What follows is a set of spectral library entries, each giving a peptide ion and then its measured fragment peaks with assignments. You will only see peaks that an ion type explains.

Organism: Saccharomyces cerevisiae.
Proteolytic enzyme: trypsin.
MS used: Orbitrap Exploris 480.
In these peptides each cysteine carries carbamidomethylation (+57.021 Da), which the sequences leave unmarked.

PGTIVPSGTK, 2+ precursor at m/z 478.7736
127.087 10 a2
129.102 6 y1-H2O
130.086 4 y1-NH3
131.081 1 GT-CO internal
147.113 6 y1
155.081 30 b2
159.077 2 GT internal
169.134 3 VP-CO internal
185.092 1 PS internal
187.144 4 TI-CO internal
197.129 4 VP internal
215.139 4 TI internal
224.102 1 PSG-H2O internal
228.134 2 a3
230.150 1 y2-H2O
238.118 8 b3-H2O
242.114 2 PSG internal
248.160 3 y2
254.150 8 GTI-H2O internal
256.129 22 b3
272.160 5 GTI internal
305.182 7 y3
341.219 9 a4
343.161 7 PSGT internal
351.203 8 b4-H2O
369.213 12 b4
371.229 2 GTIV internal
374.203 2 y4-H2O
392.214 6 y4
392.730 2 y8-H2O(2+)
421.242 5 y9-H2O(2+)
440.287 3 a5
450.272 4 b5-H2O
468.282 4 b5
469.769 15 p-H2O(2+)
471.256 11 y5-H2O
489.267 100 y5
570.325 4 y6-H2O
588.335 39 y6
691.378 1 b8-H2O
701.419 16 y7
784.453 2 y8-H2O
802.467 19 y8
841.477 12 y9-H2O
859.488 51 y9
Probability: 99%

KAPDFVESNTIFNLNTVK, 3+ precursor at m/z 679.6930
102.056 6 immonium E
120.081 48 immonium F
129.102 45 y1-H2O
130.086 11 y1-NH3
147.113 16 y1
200.139 7 b2
201.126 6 TV internal
216.098 6 NT internal
262.119 10 FN internal
347.230 9 y3
360.156 12 PDF internal
375.204 8 IFN internal
459.227 14 PDFV internal
461.271 18 y4
536.258 10 b10-H2O(2+)
545.261 13 b10(2+)
559.290 9 b5
574.358 13 y5
588.268 7 PDFVE internal
658.359 13 b6
688.399 31 y6
787.404 17 b7
818.441 6 y7-NH3
835.466 100 y7
874.427 9 b8
948.546 15 y8
988.478 18 b9
1071.514 14 b10-H2O
1089.527 16 b10
Probability: 99%